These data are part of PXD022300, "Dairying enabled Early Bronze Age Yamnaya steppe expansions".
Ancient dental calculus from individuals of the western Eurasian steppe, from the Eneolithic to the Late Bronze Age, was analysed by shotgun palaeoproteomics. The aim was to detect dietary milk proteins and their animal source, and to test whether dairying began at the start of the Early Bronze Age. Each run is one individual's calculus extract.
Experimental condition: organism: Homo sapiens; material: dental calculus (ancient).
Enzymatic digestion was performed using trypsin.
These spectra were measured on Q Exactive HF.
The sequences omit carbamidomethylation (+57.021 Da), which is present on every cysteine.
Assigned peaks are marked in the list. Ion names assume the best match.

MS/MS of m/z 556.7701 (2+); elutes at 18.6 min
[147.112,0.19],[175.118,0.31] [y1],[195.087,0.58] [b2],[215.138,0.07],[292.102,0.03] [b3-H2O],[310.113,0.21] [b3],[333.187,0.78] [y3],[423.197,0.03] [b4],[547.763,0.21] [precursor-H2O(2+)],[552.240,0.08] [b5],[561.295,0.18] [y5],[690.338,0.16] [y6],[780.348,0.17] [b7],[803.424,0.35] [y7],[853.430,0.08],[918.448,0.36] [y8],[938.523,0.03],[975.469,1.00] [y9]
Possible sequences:
  HGDLEIDTGR	high
Molecular formula: C45H73N15O18 | Precursor error: -0.1 ppm | Share of listed intensity explained: 92% | Bonds covered: 7 of 9